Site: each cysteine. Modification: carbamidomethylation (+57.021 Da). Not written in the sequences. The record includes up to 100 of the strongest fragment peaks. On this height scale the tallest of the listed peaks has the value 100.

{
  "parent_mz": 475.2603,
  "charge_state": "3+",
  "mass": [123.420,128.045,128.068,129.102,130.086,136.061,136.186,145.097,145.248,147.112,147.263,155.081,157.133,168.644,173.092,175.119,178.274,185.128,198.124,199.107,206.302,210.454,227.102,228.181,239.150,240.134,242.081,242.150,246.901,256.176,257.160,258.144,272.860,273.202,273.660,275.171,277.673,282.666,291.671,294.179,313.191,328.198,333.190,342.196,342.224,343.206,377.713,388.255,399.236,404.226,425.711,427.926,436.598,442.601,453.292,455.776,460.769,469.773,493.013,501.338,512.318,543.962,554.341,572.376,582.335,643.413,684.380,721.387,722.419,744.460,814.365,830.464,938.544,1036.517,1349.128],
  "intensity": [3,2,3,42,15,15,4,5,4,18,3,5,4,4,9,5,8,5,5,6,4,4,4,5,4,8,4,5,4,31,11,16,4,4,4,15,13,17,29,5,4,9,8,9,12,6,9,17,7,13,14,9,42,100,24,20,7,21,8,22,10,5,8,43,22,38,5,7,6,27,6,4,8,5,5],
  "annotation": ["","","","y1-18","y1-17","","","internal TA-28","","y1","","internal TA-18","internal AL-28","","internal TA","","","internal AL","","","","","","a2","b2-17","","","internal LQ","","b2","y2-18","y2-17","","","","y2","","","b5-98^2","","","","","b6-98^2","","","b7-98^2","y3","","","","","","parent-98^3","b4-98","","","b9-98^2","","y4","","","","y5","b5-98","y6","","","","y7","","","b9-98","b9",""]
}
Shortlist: {"RVS(ph)KETAALLQK": "near certain"}
PTMs: phosphorylation on S3
Chemical formula: C58H107N18O21P
Calculated mass: 1422.7596 Da
Explained intensity: 62%
Cleavages seen: 8 of 11
Residues whose order the peaks leave open: R1-V2, S3-E5

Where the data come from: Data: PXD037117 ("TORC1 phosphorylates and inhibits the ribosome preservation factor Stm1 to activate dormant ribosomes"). The study's record names Saccharomyces cerevisiae and Homo sapiens. Recorded for this sample: extract: phosphopeptides (Fe(III)-IMAC enrichment). Mass spectrometer: Orbitrap Fusion Lumos.